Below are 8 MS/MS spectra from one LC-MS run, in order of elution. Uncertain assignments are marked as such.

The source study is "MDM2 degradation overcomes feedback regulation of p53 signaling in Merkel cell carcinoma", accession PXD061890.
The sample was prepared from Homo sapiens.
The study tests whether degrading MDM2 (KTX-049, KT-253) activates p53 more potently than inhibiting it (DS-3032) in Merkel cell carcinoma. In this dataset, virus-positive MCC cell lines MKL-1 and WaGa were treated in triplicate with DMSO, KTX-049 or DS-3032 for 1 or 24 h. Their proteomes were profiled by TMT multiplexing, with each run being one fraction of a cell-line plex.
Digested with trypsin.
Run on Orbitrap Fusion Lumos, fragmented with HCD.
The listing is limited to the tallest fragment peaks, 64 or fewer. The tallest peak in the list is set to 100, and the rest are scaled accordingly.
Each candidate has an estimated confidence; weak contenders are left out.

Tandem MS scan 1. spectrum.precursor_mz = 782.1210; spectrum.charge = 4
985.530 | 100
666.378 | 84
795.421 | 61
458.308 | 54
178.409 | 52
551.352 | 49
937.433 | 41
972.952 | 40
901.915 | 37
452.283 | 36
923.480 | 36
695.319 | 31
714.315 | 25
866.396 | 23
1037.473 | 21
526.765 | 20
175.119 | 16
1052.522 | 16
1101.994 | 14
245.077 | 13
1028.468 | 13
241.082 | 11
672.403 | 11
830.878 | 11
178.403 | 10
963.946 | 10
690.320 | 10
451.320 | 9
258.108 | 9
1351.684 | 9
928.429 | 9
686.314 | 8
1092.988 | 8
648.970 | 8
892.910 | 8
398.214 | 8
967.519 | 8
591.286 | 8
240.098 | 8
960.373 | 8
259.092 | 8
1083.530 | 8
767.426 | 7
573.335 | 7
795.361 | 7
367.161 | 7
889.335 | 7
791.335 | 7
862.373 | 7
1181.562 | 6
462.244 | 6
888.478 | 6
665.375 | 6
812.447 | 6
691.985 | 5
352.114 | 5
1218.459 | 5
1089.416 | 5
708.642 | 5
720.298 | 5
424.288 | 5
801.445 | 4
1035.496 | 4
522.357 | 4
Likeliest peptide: [+304.2071]-FVDEQEEAAAAAAEPGPDPSEVDGLLR with a potassium ion in place of a proton (+37.956 Da); the site is not settled
Confidence in the match: 90%
From protein: Actin-related protein 2/3 complex subunit 5-like protein (ARPC5L, Q9BPX5)
Protein's organism: Homo sapiens
Ion assignments:
985.530 | 100 y(9)
666.378 | 84 b(3)
795.421 | 61 b(4)
458.308 | 54 y(4)
178.409 | 52 ?
551.352 | 49 b(2)
937.433 | 41 y(19)^2
972.952 | 40 y(20)^2
901.915 | 37 y(18)^2
452.283 | 36 b(1)
923.480 | 36 b(5)
695.319 | 31 ?
714.315 | 25 ?
866.396 | 23 y(17)^2
1037.473 | 21 y(21)^2
526.765 | 20 ?
175.119 | 16 y(1)
1052.522 | 16 b(6)
1101.994 | 14 y(22)^2
245.077 | 13 internal-DE
1028.468 | 13 y(21)-H2O^2
241.082 | 11 internal-EE-H2O
672.403 | 11 y(6)
830.878 | 11 y(16)^2
178.403 | 10 ?
963.946 | 10 y(20)-H2O^2
690.320 | 10 ?
451.320 | 9 ?
258.108 | 9 internal-EQ
1351.684 | 9 y(13)
928.429 | 9 y(19)-H2O^2
686.314 | 8 ?
1092.988 | 8 y(22)-H2O^2
648.970 | 8 ?
892.910 | 8 y(18)-H2O^2
398.214 | 8 ?
967.519 | 8 y(9)-H2O
591.286 | 8 ?
240.098 | 8 internal-EQ-H2O
960.373 | 8 ?
259.092 | 8 internal-EE
1083.530 | 8 y(10)-NH3
767.426 | 7 a(4)
573.335 | 7 y(5)
795.361 | 7 y(15)^2
367.161 | 7 internal-PGPD
889.335 | 7 ?
791.335 | 7 ?
862.373 | 7 ?
1181.562 | 6 b(7)
462.244 | 6 ?
888.478 | 6 y(8)
665.375 | 6 ?
812.447 | 6 ?
691.985 | 5 ?
352.114 | 5 ?
1218.459 | 5 ?
1089.416 | 5 ?
708.642 | 5 ?
720.298 | 5 ?
424.288 | 5 a(1)
801.445 | 4 y(7)
1035.496 | 4 b(6)-NH3
522.357 | 4 ?

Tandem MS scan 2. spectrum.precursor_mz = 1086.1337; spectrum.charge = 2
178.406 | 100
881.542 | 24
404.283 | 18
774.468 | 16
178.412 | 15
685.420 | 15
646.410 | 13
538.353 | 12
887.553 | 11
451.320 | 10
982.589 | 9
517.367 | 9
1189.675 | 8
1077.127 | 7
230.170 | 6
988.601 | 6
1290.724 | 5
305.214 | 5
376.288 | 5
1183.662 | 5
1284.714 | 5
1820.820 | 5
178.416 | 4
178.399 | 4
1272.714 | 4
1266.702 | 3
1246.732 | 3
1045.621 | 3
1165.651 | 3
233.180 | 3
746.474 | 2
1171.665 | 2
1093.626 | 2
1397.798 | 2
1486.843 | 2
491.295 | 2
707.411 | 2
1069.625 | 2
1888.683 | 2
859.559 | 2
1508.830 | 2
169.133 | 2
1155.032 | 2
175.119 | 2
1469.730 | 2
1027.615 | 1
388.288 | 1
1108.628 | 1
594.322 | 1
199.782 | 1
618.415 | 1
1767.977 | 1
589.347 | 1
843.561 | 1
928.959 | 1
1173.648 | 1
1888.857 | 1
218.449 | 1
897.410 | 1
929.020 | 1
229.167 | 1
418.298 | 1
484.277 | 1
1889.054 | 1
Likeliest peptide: no peptide assigned

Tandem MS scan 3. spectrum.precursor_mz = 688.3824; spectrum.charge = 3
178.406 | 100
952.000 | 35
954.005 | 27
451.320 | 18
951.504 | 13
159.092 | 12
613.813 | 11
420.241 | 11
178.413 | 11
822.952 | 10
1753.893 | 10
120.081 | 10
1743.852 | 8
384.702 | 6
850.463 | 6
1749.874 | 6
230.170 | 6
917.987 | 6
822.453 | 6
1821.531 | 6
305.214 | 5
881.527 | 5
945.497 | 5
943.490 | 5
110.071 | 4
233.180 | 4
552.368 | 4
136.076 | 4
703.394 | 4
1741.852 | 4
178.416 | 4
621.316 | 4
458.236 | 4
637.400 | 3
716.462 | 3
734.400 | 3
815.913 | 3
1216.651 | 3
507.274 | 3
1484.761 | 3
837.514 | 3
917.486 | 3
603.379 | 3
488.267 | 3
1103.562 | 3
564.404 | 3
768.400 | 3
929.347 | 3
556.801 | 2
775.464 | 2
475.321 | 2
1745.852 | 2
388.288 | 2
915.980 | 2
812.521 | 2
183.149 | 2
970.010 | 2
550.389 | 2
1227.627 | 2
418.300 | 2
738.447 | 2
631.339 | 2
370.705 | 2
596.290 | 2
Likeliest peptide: [+304.2071]-DSNLLLEDVTWK[+304.2071] and a sodium ion in place of a proton (+21.982 Da), position not fixed by the fragments
Confidence in the match: 90%
From protein: Pyruvate dehydrogenase phosphatase regulatory subunit, mitochondrial (PDPR, Q8NCN5)
Protein's organism: Homo sapiens
Ion assignments:
178.406 | 100 ?
952.000 | 35 ?
954.005 | 27 ?
451.320 | 18 y(1)
951.504 | 13 ?
159.092 | 12 W immonium
613.813 | 11 ?
420.241 | 11 b(1)
178.413 | 11 ?
822.952 | 10 y(11)^2+i
1753.893 | 10 ?
120.081 | 10 ?
1743.852 | 8 ?
384.702 | 6 ?
850.463 | 6 ?
1749.874 | 6 ?
230.170 | 6 ?
917.987 | 6 ?
822.453 | 6 y(11)^2
1821.531 | 6 ?
305.214 | 5 whole tag
881.527 | 5 ?
945.497 | 5 ?
943.490 | 5 ?
110.071 | 4 ?
233.180 | 4 ?
552.368 | 4 ?
136.076 | 4 ?
703.394 | 4 ?
1741.852 | 4 ?
178.416 | 4 ?
621.316 | 4 b(3)
458.236 | 4 ?
637.400 | 3 y(2)
716.462 | 3 ?
734.400 | 3 b(4)
815.913 | 3 ?
1216.651 | 3 y(7)
507.274 | 3 b(2)
1484.761 | 3 ?
837.514 | 3 y(4)
917.486 | 3 ?
603.379 | 3 ?
488.267 | 3 ?
1103.562 | 3 y(6)
564.404 | 3 ?
768.400 | 3 ?
929.347 | 3 ?
556.801 | 2 ?
775.464 | 2 ?
475.321 | 2 ?
1745.852 | 2 ?
388.288 | 2 ?
915.980 | 2 ?
812.521 | 2 ?
183.149 | 2 ?
970.010 | 2 ?
550.389 | 2 ?
1227.627 | 2 ?
418.300 | 2 ?
738.447 | 2 y(3)
631.339 | 2 ?
370.705 | 2 ?
596.290 | 2 ?

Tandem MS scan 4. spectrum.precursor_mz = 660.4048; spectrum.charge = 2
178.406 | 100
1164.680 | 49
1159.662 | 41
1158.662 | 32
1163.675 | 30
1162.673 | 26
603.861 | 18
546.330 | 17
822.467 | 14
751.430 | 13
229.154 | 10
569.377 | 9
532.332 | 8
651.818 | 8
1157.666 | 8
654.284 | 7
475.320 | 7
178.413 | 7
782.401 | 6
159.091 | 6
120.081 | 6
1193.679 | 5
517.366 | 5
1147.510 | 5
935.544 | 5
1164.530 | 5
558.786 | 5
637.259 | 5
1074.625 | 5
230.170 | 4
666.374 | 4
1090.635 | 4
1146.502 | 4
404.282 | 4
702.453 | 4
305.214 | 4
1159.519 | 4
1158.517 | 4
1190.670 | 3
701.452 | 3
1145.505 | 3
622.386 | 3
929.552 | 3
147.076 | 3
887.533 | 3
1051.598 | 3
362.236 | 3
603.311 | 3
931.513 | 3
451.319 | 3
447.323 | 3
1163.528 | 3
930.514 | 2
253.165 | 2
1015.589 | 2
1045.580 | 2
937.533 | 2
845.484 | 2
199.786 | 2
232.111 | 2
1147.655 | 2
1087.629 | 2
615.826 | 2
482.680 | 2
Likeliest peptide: [+304.2071]-GIFEALRPL
Confidence in the match: 99%
Calculated mass: 1318.7934 Da
Cleavages seen: 7 of 8
From protein: Cytoplasmic dynein 1 heavy chain 1 (DYNC1H1, Q14204)
Protein's organism: Homo sapiens
Specificity: one end was not made by the enzyme
Ion assignments:
178.406 | 100 ?
1164.680 | 49 ?
1159.662 | 41 ?
1158.662 | 32 ?
1163.675 | 30 ?
1162.673 | 26 ?
603.861 | 18 ?
546.330 | 17 b(7)^2
822.467 | 14 b(5)
751.430 | 13 b(4)
229.154 | 10 y(2)
569.377 | 9 y(5)
532.332 | 8 ?
651.818 | 8 ?
1157.666 | 8 ?
654.284 | 7 ?
475.320 | 7 b(2)
178.413 | 7 ?
782.401 | 6 ?
159.091 | 6 ?
120.081 | 6 F immonium
1193.679 | 5 ?
517.366 | 5 ?
1147.510 | 5 ?
935.544 | 5 b(6)
1164.530 | 5 ?
558.786 | 5 ?
637.259 | 5 ?
1074.625 | 5 b(7)-NH3
230.170 | 4 ?
666.374 | 4 ?
1090.635 | 4 ?
1146.502 | 4 ?
404.282 | 4 ?
702.453 | 4 ?
305.214 | 4 whole tag
1159.519 | 4 ?
1158.517 | 4 ?
1190.670 | 3 ?
701.452 | 3 ?
1145.505 | 3 ?
622.386 | 3 b(3)
929.552 | 3 ?
147.076 | 3 ?
887.533 | 3 ?
1051.598 | 3 ?
362.236 | 3 b(1)
603.311 | 3 ?
931.513 | 3 ?
451.319 | 3 ?
447.323 | 3 a(2)
1163.528 | 3 ?
930.514 | 2 ?
253.165 | 2 ?
1015.589 | 2 ?
1045.580 | 2 ?
937.533 | 2 ?
845.484 | 2 y(7)
199.786 | 2 ?
232.111 | 2 ?
1147.655 | 2 ?
1087.629 | 2 ?
615.826 | 2 ?
482.680 | 2 ?

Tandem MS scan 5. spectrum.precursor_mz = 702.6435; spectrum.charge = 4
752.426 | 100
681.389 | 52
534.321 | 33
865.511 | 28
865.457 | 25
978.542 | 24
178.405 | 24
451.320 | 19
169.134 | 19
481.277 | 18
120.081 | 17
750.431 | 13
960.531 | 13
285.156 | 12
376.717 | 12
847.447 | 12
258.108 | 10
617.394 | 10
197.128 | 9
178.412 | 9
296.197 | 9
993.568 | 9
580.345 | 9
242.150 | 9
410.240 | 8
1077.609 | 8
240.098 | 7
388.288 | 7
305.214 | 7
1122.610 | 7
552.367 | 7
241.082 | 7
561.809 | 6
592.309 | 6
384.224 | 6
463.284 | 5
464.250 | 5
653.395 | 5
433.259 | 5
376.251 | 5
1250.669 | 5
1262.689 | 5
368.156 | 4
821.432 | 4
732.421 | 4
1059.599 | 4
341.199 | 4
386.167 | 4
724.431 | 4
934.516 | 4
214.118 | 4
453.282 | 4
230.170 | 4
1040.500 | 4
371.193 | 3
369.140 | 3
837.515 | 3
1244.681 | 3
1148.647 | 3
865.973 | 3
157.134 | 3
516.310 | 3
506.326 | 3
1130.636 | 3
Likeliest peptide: [+304.2071]-ASAFALQEQPVVNAVIDDT[-18.0106]TK[+304.2071]
Confidence in the match: 80%
Next best: [+304.2071]-ASAFALQEQPVVNAVIDD[-18.0106]TTK[+304.2071] [5%]; anything else [15%]
From protein: Dihydrolipoyllysine-residue succinyltransferase component of 2-oxoglutarate dehydrogenase complex, mitochondrial (DLST, P36957)
Protein's organism: Homo sapiens
Ion assignments, taking the likeliest candidate:
752.426 | 100 b(5)
681.389 | 52 b(4)
534.321 | 33 b(3)
865.511 | 28 b(6)
865.457 | 25 y(5)
978.542 | 24 y(6)
178.405 | 24 ?
451.320 | 19 y(1)
169.134 | 19 internal-PV-CO
481.277 | 18 internal-PVVNA
120.081 | 17 F immonium
750.431 | 13 y(4)
960.531 | 13 y(6)-H2O
285.156 | 12 internal-VNA
376.717 | 12 ?
847.447 | 12 y(5)-H2O
258.108 | 10 internal-QE
617.394 | 10 y(3)-H2O
197.128 | 9 internal-PV
178.412 | 9 ?
296.197 | 9 internal-PVV
993.568 | 9 b(7)
580.345 | 9 internal-PVVNAV
242.150 | 9 internal-LQ
410.240 | 8 internal-PVVN
1077.609 | 8 y(7)
240.098 | 7 internal-QE-H2O
388.288 | 7 ?
305.214 | 7 whole tag
1122.610 | 7 b(8)
552.367 | 7 y(2)
241.082 | 7 ?
561.809 | 6 ?
592.309 | 6 ?
384.224 | 6 internal-VVNA
463.284 | 5 b(2)
464.250 | 5 ?
653.395 | 5 a(4)
433.259 | 5 ?
376.251 | 5 b(1)
1250.669 | 5 b(9)
1262.689 | 5 y(9)
368.156 | 4 internal-QEQ-H2O
821.432 | 4 ?
732.421 | 4 y(4)-H2O
1059.599 | 4 y(7)-H2O
341.199 | 4 ?
386.167 | 4 internal-QEQ
724.431 | 4 a(5)
934.516 | 4 ?
214.118 | 4 internal-VN
453.282 | 4 ?
230.170 | 4 ?
1040.500 | 4 ?
371.193 | 3 internal-LQE
369.140 | 3 ?
837.515 | 3 a(6)
1244.681 | 3 y(9)-H2O
1148.647 | 3 y(8)
865.973 | 3 ?
157.134 | 3 ?
516.310 | 3 b(3)-H2O
506.326 | 3 a(3)
1130.636 | 3 y(8)-H2O

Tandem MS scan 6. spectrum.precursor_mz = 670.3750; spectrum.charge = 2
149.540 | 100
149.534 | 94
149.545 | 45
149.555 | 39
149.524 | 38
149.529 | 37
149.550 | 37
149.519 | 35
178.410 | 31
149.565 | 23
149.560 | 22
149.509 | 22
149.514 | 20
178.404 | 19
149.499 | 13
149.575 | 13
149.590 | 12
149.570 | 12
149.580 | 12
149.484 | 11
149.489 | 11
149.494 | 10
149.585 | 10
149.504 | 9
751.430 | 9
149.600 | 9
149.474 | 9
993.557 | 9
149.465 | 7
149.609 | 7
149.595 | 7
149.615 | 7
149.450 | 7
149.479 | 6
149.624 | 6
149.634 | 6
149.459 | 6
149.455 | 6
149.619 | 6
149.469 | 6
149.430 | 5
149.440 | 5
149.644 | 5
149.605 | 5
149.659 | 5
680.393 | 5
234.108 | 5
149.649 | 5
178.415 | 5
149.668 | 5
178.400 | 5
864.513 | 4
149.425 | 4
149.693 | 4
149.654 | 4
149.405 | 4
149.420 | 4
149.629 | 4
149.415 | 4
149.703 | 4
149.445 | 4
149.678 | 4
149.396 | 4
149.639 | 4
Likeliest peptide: [+304.2071]-FLDALELSQ
Confidence in the match: 45%
Next best: anything else [55%]
Ion assignments:
149.540 | 100 ?
149.534 | 94 ?
149.545 | 45 ?
149.555 | 39 ?
149.524 | 38 ?
149.529 | 37 ?
149.550 | 37 ?
149.519 | 35 ?
178.410 | 31 ?
149.565 | 23 ?
149.560 | 22 ?
149.509 | 22 ?
149.514 | 20 ?
178.404 | 19 ?
149.499 | 13 ?
149.575 | 13 ?
149.590 | 12 ?
149.570 | 12 ?
149.580 | 12 ?
149.484 | 11 ?
149.489 | 11 ?
149.494 | 10 ?
149.585 | 10 ?
149.504 | 9 ?
751.430 | 9 b(4)
149.600 | 9 ?
149.474 | 9 ?
993.557 | 9 b(6)
149.465 | 7 ?
149.609 | 7 ?
149.595 | 7 ?
149.615 | 7 ?
149.450 | 7 ?
149.479 | 6 ?
149.624 | 6 ?
149.634 | 6 ?
149.459 | 6 ?
149.455 | 6 ?
149.619 | 6 ?
149.469 | 6 ?
149.430 | 5 ?
149.440 | 5 ?
149.644 | 5 ?
149.605 | 5 ?
149.659 | 5 ?
680.393 | 5 b(3)
234.108 | 5 y(2)
149.649 | 5 ?
178.415 | 5 ?
149.668 | 5 ?
178.400 | 5 ?
864.513 | 4 b(5)
149.425 | 4 ?
149.693 | 4 ?
149.654 | 4 ?
149.405 | 4 ?
149.420 | 4 ?
149.629 | 4 ?
149.415 | 4 ?
149.703 | 4 ?
149.445 | 4 ?
149.678 | 4 ?
149.396 | 4 ?
149.639 | 4 ?

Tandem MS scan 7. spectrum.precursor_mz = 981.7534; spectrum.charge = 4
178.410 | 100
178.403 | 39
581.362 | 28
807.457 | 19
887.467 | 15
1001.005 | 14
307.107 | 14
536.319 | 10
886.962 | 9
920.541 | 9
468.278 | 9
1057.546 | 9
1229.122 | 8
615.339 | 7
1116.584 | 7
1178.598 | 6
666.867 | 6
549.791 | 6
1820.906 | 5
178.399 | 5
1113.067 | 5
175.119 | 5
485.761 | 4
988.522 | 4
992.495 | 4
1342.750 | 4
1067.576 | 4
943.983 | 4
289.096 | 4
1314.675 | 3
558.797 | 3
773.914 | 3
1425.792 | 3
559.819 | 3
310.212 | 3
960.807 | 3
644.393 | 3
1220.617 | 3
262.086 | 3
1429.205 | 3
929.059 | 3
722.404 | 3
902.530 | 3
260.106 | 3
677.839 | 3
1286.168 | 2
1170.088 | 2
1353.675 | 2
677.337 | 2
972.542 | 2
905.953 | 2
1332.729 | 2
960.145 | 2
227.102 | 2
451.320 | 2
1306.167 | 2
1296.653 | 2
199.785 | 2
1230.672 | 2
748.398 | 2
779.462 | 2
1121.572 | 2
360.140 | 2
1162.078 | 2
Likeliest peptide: [+304.2071]-YLPEIM[+15.9949]NDGLTNQINNPEVDVDITRPDTFIR picked at isotope +1
Confidence in the match: 99%
Calculated mass: 3921.9743 Da
Cleavages seen: 20 of 30
From protein: Glypican-6 (GPC6, Q9Y625)
Protein's organism: Homo sapiens
Ion assignments:
178.410 | 100 ?
178.403 | 39 ?
581.362 | 28 b(2)
807.457 | 19 b(4)
887.467 | 15 y(7)-NH3
1001.005 | 14 y(17)^2
307.107 | 14 ?
536.319 | 10 y(4)
886.962 | 9 y(15)^2
920.541 | 9 b(5)
468.278 | 9 b(1)
1057.546 | 9 y(18)^2
1229.122 | 8 y(21)^2
615.339 | 7 ?
1116.584 | 7 ?
1178.598 | 6 y(20)^2
666.867 | 6 y(11)^2
549.791 | 6 ?
1820.906 | 5 ?
178.399 | 5 ?
1113.067 | 5 y(19)-NH3^2
175.119 | 5 y(1)
485.761 | 4 ?
988.522 | 4 y(8)-NH3
992.495 | 4 y(17)-NH3^2
1342.750 | 4 ?
1067.576 | 4 b(6)
943.983 | 4 y(16)^2
289.096 | 4 ?
1314.675 | 3 ?
558.797 | 3 ?
773.914 | 3 y(13)^2
1425.792 | 3 ?
559.819 | 3 y(9)^2
310.212 | 3 ?
960.807 | 3 ?
644.393 | 3 ?
1220.617 | 3 y(21)-NH3^2
262.086 | 3 internal-M[+15.9949]N
1429.205 | 3 ?
929.059 | 3 ?
722.404 | 3 ?
902.530 | 3 b(5)-H2O
260.106 | 3 ?
677.839 | 3 ?
1286.168 | 2 ?
1170.088 | 2 y(20)-NH3^2
1353.675 | 2 b(9)
677.337 | 2 ?
972.542 | 2 ?
905.953 | 2 ?
1332.729 | 2 y(11)
960.145 | 2 ?
227.102 | 2 internal-PE
451.320 | 2 ?
1306.167 | 2 ?
1296.653 | 2 b(8)
199.785 | 2 ?
1230.672 | 2 ?
748.398 | 2 y(6)
779.462 | 2 a(4)
1121.572 | 2 y(19)^2
360.140 | 2 ?
1162.078 | 2 ?

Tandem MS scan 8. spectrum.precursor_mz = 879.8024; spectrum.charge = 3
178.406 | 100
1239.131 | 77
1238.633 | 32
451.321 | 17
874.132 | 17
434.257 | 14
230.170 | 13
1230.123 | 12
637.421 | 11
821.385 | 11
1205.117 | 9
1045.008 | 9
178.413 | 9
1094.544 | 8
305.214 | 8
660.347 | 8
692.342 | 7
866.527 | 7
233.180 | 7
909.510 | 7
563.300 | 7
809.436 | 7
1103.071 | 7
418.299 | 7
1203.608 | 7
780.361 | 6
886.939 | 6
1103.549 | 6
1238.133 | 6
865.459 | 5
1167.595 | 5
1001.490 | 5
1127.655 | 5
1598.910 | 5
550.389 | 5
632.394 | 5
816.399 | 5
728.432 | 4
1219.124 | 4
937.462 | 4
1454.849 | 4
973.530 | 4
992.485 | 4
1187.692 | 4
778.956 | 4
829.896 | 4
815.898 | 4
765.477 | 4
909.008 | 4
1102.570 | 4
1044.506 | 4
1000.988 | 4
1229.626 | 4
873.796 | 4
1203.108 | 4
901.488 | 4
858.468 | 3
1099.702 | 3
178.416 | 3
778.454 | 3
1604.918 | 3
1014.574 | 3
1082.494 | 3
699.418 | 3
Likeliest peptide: no reliable match